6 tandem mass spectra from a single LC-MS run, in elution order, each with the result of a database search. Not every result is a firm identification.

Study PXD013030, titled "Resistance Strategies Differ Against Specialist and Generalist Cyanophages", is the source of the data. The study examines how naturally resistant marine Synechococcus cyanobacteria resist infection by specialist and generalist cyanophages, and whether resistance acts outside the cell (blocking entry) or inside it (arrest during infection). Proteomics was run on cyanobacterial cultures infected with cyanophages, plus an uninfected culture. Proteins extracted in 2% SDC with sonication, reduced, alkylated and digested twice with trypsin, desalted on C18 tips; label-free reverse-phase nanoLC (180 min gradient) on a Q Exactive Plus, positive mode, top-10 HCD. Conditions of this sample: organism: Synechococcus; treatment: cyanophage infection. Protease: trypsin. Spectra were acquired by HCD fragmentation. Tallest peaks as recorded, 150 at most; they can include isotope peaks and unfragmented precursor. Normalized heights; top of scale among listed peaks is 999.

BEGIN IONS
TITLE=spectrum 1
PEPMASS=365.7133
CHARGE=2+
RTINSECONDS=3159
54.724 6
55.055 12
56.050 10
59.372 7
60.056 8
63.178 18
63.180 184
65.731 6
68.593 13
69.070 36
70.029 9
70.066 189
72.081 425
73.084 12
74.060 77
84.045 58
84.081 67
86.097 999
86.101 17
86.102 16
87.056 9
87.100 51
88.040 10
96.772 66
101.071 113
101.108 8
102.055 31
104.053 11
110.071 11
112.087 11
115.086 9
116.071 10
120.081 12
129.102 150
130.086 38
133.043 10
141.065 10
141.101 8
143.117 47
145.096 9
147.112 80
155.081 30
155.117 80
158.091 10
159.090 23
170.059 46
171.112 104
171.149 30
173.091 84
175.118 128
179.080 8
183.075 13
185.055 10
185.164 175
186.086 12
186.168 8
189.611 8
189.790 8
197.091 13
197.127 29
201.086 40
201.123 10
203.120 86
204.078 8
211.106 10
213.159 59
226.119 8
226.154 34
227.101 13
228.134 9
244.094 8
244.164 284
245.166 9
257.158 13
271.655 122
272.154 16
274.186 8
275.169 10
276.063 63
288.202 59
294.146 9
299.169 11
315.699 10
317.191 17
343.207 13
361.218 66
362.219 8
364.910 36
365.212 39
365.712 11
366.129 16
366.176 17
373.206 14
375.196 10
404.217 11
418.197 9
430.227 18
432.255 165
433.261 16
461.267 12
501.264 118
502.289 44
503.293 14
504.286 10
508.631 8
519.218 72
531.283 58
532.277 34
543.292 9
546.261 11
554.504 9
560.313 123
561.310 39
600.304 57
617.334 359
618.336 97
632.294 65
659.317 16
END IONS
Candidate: IGQASVR (prob. 99%)
Precursor error: -1.8 ppm
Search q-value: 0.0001
Order not fixed by the main ion series: none
Matched peaks: 72.081 (Imm-V), 73.084 (Imm-V iso1), 84.045 (Imm-Q-NH3), 86.097 (Imm-L/I), 101.071 (Imm-Q), 112.087 (Imm-R-NH3), 143.117 (a2), 158.091 (y1-NH3), 171.112 (b2), 175.118 (y1), 186.086 (internal GQ), 257.158 (y2-NH3), 271.655 (y5-H2O 2+), 272.154 (y5-H2O 2+ iso1), 274.186 (y2), 299.169 (b3), 343.207 (y3-H2O), 361.218 (y3), 362.219 (y3 iso1), 365.712 (precursor 2+), 432.255 (y4), 433.261 (y4 iso1), 543.292 (y5-NH3), 560.313 (y5), 600.304 (y6-NH3), 617.334 (y6), 618.336 (y6 iso1)

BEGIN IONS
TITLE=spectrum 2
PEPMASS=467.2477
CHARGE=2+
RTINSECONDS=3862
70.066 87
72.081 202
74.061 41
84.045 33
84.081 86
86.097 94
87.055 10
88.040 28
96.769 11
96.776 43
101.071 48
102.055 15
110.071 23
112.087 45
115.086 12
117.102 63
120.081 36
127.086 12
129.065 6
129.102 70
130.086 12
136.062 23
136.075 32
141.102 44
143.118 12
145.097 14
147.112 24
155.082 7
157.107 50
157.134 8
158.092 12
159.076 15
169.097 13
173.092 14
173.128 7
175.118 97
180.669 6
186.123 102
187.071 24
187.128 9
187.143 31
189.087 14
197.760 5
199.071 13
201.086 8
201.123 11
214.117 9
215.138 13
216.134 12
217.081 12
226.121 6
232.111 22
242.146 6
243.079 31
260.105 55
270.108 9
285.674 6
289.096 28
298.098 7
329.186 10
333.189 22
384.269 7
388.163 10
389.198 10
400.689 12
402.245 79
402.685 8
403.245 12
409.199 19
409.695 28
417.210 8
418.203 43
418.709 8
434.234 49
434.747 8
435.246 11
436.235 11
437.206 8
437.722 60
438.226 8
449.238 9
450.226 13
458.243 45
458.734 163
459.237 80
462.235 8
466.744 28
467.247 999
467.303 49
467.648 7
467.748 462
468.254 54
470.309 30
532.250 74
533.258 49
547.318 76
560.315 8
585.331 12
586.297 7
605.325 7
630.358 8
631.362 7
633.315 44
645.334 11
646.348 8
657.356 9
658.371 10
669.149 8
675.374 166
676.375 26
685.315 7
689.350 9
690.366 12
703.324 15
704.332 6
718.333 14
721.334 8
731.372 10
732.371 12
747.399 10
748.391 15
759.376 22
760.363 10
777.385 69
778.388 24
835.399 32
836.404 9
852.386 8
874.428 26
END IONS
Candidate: RPYDLNR (prob. 70%)
Matched peaks: 70.066 (Imm-P), 86.097 (Imm-L/I), 87.055 (Imm-N), 88.040 (Imm-D), 112.087 (Imm-R-NH3), 136.075 (Imm-Y), 157.107 (y1-H2O), 158.092 (y1-NH3), 175.118 (y1), 389.198 (y6 2+), 402.245 (y3), 403.245 (y3 iso1), 458.243 (precursor-H2O 2+), 458.734 (precursor-NH3 2+), 459.237 (precursor-NH3 2+ iso1), 467.247 (precursor 2+), 467.748 (precursor 2+ iso1), 532.250 (b4), 533.258 (b4 iso1), 645.334 (b5), 759.376 (b6), 760.363 (y6-NH3), 777.385 (y6), 778.388 (y6 iso1)
Apparently also in the isolation window: VC[Carbamidomethyl]QLTGTR (2+), giving 260.105 (b2), 333.189 (y3), 388.163 (b3), 434.234 (y4), 547.318 (y5), 675.374 (y6)

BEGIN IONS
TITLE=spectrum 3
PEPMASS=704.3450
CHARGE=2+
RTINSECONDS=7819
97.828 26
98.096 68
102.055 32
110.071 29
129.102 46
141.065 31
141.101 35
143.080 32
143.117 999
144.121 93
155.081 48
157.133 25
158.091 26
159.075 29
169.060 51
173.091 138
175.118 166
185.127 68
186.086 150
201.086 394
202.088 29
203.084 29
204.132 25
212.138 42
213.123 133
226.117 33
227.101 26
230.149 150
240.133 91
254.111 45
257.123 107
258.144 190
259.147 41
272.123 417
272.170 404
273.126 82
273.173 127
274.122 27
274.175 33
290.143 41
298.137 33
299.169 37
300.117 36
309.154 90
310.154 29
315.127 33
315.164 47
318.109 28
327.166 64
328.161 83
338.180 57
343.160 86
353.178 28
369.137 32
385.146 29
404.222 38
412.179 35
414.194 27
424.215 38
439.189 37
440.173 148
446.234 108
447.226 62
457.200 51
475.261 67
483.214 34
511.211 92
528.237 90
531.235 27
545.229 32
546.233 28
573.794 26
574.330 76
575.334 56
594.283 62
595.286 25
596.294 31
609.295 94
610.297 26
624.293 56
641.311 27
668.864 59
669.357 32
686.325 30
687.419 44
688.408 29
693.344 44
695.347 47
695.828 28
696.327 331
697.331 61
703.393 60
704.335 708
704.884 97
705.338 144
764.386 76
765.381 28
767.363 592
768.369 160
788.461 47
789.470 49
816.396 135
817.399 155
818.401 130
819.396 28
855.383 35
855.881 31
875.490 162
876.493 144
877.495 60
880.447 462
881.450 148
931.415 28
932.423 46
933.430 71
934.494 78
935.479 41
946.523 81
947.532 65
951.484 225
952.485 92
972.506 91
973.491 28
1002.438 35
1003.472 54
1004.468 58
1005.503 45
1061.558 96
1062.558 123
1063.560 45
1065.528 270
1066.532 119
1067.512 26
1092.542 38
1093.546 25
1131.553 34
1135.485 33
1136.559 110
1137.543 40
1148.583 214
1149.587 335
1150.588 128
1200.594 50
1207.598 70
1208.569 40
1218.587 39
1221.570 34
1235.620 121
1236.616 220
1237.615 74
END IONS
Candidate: AEAANALASYGVDR (prob. 99%)
Precursor error: -2.5 ppm
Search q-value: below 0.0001
Order not fixed by the main ion series: A1-E2, G11-V12
Matched peaks: 102.055 (Imm-E), 158.091 (y1-NH3), 173.091 (a2), 175.118 (y1), 201.086 (b2), 202.088 (b2 iso1), 254.111 (b3-H2O), 257.123 (internal AAN), 272.123 (b3), 273.126 (b3 iso1), 290.143 (y2), 299.169 (internal NAL), 315.164 (a4), 328.161 (internal AANA), 343.160 (b4), 439.189 (b5-H2O), 440.173 (b5-NH3), 446.234 (y4), 457.200 (b5), 511.211 (b6-NH3), 528.237 (b6), 609.295 (y5), 610.297 (y5 iso1), 624.293 (b7-NH3), 695.828 (precursor-NH3 2+), 696.327 (y6), 697.331 (y6 iso1), 767.363 (y7), 768.369 (y7 iso1), 880.447 (y8), 881.450 (y8 iso1), 951.484 (y9), 952.485 (y9 iso1), 1002.438 (b11-NH3), 1065.528 (y10), 1066.532 (y10 iso1), 1136.559 (y11), 1207.598 (y12)

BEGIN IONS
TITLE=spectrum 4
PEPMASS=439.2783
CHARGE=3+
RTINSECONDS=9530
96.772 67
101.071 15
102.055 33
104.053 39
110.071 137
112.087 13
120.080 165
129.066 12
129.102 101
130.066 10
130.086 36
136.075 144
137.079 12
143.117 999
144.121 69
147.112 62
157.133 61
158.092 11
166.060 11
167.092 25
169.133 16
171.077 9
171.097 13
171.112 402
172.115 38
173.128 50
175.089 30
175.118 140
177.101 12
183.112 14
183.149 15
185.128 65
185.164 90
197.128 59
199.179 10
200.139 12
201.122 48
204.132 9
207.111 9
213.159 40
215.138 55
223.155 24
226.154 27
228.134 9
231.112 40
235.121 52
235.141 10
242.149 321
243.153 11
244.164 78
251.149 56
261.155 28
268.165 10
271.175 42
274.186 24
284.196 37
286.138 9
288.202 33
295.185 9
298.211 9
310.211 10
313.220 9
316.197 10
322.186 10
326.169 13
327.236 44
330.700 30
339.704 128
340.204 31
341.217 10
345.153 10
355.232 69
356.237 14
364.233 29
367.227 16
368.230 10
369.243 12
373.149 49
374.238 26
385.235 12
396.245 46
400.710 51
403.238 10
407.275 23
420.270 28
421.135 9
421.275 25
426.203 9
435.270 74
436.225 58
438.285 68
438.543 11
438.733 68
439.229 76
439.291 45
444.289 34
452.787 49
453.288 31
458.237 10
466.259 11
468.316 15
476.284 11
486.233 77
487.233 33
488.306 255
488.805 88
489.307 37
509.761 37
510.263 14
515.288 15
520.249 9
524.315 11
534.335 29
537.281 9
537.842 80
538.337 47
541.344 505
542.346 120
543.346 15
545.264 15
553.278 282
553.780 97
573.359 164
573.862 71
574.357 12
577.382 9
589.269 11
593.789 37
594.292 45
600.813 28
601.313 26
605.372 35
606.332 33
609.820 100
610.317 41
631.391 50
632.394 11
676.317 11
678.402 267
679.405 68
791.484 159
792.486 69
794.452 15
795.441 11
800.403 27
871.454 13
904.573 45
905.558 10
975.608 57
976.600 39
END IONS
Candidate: GIAVAILHPGLVR (prob. 99%)
Precursor error: -0.4 ppm
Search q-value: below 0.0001
Order not fixed by the main ion series: G10-L11
Matched peaks: 110.071 (Imm-H), 112.087 (Imm-R-NH3), 143.117 (a2), 144.121 (a2 iso1), 157.133 (internal IA-CO), 158.092 (y1-NH3), 171.112 (b2), 172.115 (b2 iso1), 175.118 (y1), 185.128 (internal IA), 185.164 (internal LV-CO), 213.159 (internal LV), 223.155 (internal LH-CO), 242.149 (b3), 243.153 (b3 iso1), 251.149 (internal LH), 268.165 (internal PGL), 271.175 (y5 2+), 274.186 (y2), 284.196 (internal IAV), 298.211 (internal AIL), 313.220 (a4), 339.704 (y6 2+), 340.204 (y6 2+ iso1), 341.217 (b4), 355.232 (internal IAVA), 356.237 (internal IAVA iso1), 364.233 (internal ILH), 396.245 (y7 2+), 420.270 (y12 3+), 435.270 (internal AILH), 444.289 (y4), 452.787 (y8 2+), 453.288 (y8 2+ iso1), 488.306 (y9 2+), 488.805 (y9 2+ iso1), 489.307 (y9 2+ iso2), 524.315 (y5-NH3), 537.842 (y10 2+), 541.344 (y5), 542.346 (y5 iso1), 543.346 (y5 iso2), 573.359 (y11 2+), 573.862 (y11 2+ iso1), 678.402 (y6), 679.405 (y6 iso1), 791.484 (y7), 792.486 (y7 iso1), 904.573 (y8), 975.608 (y9)

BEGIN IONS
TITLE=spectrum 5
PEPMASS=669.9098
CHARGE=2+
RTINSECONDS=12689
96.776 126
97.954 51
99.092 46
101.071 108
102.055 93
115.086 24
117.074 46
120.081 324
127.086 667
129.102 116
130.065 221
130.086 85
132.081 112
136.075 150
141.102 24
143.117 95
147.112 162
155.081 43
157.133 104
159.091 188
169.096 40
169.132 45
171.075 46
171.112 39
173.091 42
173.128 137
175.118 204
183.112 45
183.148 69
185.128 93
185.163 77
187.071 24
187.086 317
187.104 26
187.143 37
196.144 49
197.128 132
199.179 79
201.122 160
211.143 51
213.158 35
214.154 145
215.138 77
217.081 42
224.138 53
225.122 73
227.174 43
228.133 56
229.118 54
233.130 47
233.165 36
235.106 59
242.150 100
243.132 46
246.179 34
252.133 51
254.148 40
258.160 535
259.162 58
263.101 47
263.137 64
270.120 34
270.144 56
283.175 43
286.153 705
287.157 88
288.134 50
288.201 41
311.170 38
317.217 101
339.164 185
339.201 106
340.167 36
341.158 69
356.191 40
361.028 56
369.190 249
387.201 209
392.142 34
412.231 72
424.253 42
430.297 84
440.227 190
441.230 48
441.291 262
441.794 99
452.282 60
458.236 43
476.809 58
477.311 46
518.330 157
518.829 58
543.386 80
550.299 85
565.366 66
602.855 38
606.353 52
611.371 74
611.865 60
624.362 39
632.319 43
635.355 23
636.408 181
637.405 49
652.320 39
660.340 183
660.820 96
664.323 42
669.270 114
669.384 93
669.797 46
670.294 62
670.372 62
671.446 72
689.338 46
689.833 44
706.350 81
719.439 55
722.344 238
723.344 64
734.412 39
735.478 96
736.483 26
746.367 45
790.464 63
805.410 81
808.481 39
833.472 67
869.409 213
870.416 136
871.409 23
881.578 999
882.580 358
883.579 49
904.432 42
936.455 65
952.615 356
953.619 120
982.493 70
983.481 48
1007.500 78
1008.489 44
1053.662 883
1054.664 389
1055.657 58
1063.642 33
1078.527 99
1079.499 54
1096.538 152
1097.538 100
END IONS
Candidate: VWTAPIQLLAVK (prob. 99%)
Precursor error: -1.5 ppm
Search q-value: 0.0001
Order not fixed by the main ion series: V1-W2, P5-Q7
Matched peaks: 101.071 (Imm-Q), 129.102 (y1-H2O), 130.086 (y1-NH3), 141.102 (internal AP-CO), 143.117 (internal AV-CO), 147.112 (y1), 155.081 (internal TA-H2O), 157.133 (internal LA-CO), 159.091 (Imm-W), 169.096 (internal AP), 171.112 (internal AV), 173.091 (internal TA), 183.148 (internal PI-CO), 185.128 (internal LA), 199.179 (internal LL-CO), 211.143 (internal PI), 214.154 (internal IQ-CO), 227.174 (internal LL), 242.150 (internal IQ), 246.179 (y2), 252.133 (internal TAP-H2O), 258.160 (a2), 259.162 (a2 iso1), 270.120 (internal WT-H2O), 270.144 (internal TAP), 286.153 (b2), 287.157 (b2 iso1), 288.134 (internal WT), 317.217 (y3), 339.201 (internal PIQ), 369.190 (b3-H2O), 387.201 (b3), 430.297 (y4), 440.227 (b4-H2O), 441.230 (b4-H2O iso1), 441.291 (y8 2+), 441.794 (y8 2+ iso1), 452.282 (internal PIQL), 458.236 (b4), 476.809 (y9 2+), 477.311 (y9 2+ iso1), 518.330 (y10-H2O 2+), 518.829 (y10-H2O 2+ iso1), 543.386 (y5), 565.366 (internal PIQLL), 611.371 (y11-H2O 2+), 611.865 (y11-NH3 2+), 636.408 (internal PIQLLA), 637.405 (internal PIQLLA iso1), 881.578 (y8), 882.580 (y8 iso1), 883.579 (y8 iso2), 952.615 (y9), 953.619 (y9 iso1), 1053.662 (y10), 1054.664 (y10 iso1)

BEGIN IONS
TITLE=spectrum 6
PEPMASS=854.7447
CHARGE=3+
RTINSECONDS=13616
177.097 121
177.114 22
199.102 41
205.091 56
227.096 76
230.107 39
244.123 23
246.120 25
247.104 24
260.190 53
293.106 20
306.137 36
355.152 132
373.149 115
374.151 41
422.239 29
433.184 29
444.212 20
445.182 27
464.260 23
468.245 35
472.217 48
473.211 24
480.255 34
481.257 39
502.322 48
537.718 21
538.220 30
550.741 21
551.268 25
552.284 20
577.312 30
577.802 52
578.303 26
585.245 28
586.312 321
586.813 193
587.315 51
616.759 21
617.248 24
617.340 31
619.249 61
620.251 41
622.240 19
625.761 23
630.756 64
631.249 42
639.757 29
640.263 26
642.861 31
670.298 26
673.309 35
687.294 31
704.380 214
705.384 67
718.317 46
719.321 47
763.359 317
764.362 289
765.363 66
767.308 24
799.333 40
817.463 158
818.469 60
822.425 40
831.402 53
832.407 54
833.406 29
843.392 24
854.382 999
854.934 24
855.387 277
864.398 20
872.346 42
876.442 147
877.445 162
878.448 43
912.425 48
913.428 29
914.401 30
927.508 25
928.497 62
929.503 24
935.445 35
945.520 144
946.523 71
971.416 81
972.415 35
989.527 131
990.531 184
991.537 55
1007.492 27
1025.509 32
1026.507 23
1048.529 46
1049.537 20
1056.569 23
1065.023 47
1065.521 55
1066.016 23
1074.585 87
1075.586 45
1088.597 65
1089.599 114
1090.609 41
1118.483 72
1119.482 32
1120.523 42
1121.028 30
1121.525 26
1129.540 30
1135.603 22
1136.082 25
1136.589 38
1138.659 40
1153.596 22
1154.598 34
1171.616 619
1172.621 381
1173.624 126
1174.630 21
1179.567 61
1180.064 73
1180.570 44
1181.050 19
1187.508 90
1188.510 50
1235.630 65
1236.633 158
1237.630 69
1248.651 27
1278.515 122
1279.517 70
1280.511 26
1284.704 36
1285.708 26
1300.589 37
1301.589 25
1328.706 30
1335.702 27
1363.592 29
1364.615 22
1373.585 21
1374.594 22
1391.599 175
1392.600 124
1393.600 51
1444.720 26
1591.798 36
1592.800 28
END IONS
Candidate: GFTQDDAHVFC[Carbamidomethyl]LPEQISDEILK (prob. 99%)
Precursor error: +0.6 ppm
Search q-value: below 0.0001
Order not fixed by the main ion series: G1-F2, T3-Q4, D6-H8, P13-E14, E19-K22
Matched peaks: 464.260 (y8-H2O 2+), 468.245 (internal LPEQ), 502.322 (y4), 550.741 (b10-H2O 2+), 577.312 (y10-H2O 2+), 577.802 (y10-NH3 2+), 578.303 (y10-NH3 2+ iso1), 586.312 (y10 2+), 586.813 (y10 2+ iso1), 587.315 (y10 2+ iso2), 617.340 (y5), 630.756 (b11-H2O 2+), 631.249 (b11-NH3 2+), 639.757 (b11 2+), 640.263 (b11 2+ iso1), 642.861 (y11 2+), 670.298 (internal PEQISD), 687.294 (b12-H2O 2+), 704.380 (y6), 705.384 (y6 iso1), 817.463 (y7), 818.469 (y7 iso1), 872.346 (b8), 927.508 (y8-H2O), 928.497 (y8-NH3), 929.503 (y8-NH3 iso1), 945.520 (y8), 946.523 (y8 iso1), 971.416 (b9), 972.415 (b9 iso1), 1007.492 (y17 2+), 1056.569 (y9-H2O), 1065.023 (y18 2+), 1065.521 (y18 2+ iso1), 1066.016 (y18 2+ iso2), 1118.483 (b10), 1119.482 (b10 iso1), 1120.523 (y19-NH3 2+), 1121.028 (y19-NH3 2+ iso1), 1121.525 (y19-NH3 2+ iso2), 1153.596 (y10-H2O), 1154.598 (y10-NH3), 1171.616 (y10), 1172.621 (y10 iso1), 1173.624 (y10 iso2), 1174.630 (y10 iso3), 1179.567 (y20 2+), 1180.064 (y20 2+ iso1), 1180.570 (y20 2+ iso2), 1278.515 (b11), 1279.517 (b11 iso1), 1280.511 (b11 iso2), 1284.704 (y11), 1285.708 (y11 iso1), 1373.585 (b12-H2O), 1374.594 (b12-NH3), 1391.599 (b12), 1392.600 (b12 iso1), 1393.600 (b12 iso2), 1444.720 (y12), 1591.798 (y13), 1592.800 (y13 iso1)
Apparently also in the isolation window: ADWVM[Oxidation]VLLPDEFQK (2+), giving 373.149 (b3), 422.239 (y3), 472.217 (b4), 619.249 (b5), 718.317 (b6), 763.359 (y6), 831.402 (b7), 876.442 (y7), 989.527 (y8), 1088.597 (y9), 1235.630 (y10)